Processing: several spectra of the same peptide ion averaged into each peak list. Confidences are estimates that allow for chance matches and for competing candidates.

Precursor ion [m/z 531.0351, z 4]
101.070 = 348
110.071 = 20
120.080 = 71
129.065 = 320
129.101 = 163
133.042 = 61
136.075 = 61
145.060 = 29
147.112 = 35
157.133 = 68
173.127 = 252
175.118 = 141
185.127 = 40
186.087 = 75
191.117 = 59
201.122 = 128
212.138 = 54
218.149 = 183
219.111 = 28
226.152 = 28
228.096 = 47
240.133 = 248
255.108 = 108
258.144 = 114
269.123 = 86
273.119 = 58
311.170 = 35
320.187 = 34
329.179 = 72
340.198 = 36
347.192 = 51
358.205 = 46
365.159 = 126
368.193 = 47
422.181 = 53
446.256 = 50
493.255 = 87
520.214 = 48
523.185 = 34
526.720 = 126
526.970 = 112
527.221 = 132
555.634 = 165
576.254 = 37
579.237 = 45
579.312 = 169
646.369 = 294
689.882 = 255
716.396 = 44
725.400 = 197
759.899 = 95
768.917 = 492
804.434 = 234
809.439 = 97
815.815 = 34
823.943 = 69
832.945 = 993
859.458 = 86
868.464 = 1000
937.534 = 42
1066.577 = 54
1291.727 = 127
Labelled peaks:
- 868.464: y17^2
- 832.945: y16^2
- 768.917: y14^2
- 101.070: a2
- 129.065: b2
- 689.882: y12^2
- 240.133: internal-KE-H2O
- 804.434: y15^2
- 725.400: y13^2
- 218.149: y2
- 579.312: y17^3
- 555.634: y16^3
- 129.101: y1-H2O
- 201.122: y2-NH3
- 1291.727: y11
- 258.144: internal-KE
- 255.108: b4-H2O
- 809.439: y7
- 859.458: y17-H2O^2
- 186.087: b3
- 329.179: y3-H2O
- 823.943: y16-H2O^2
- 157.133: internal-IA-CO
- 136.075: imm(Y)
- 273.119: b4
- 1066.577: y9
- 347.192: y3
- 446.256: y4
- 368.193: b5-H2O
- 716.396: y13-H2O^2
- 937.534: y8
- 185.127: internal-IA
- 147.112: y1
- 145.060: internal-GS
- 226.152: internal-PK
Candidate: GAGSIAGASASPKEKYSLVEAK, probability 99%
Modified residues: none
Chemical formula: C92H153N25O32
Matched intensity: 74%
Cleavages seen: 17 of 21
Taxon: Homo sapiens
Order not shown by the fragments: G1-A2, P12-K13, Y16-L18

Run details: Species of origin: Homo sapiens. Fragmentation was carried out by HCD.